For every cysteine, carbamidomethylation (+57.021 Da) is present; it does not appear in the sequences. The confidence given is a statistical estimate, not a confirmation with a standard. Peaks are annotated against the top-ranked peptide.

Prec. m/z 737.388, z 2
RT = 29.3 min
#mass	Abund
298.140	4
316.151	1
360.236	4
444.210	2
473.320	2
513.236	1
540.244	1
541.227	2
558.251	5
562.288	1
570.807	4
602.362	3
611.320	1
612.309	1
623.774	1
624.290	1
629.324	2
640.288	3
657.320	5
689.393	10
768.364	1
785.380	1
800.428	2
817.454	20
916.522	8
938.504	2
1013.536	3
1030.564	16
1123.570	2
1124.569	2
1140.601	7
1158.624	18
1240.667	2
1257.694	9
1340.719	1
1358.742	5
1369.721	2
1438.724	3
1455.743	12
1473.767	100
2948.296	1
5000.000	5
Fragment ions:
1473.767: prec
1158.624: y10
1030.564: y9
1257.694: y11
916.522: y8
558.251: b5
1358.742: y12
570.807: y10-H2O(2+)
360.236: y3
298.140: b3-H2O
1013.536: y9-NH3
473.320: y4
444.210: b4
1240.667: y11-NH3
541.227: b5-NH3
540.244: b5-H2O
316.151: b3
1340.719: y12-H2O
Hits: {"DTVQNIQSDIGKR": 0.99}
Chemical formula: C60H104N20O23; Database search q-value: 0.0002

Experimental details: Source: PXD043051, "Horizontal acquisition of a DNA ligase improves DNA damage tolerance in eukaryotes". The sample is from Adineta vaga. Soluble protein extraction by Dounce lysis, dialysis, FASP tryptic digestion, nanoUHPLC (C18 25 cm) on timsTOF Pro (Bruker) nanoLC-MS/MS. Sample details: material: whole animal soluble protein extract. Cleavage enzyme: trypsin. The mass spectrometer was timsTOF Pro.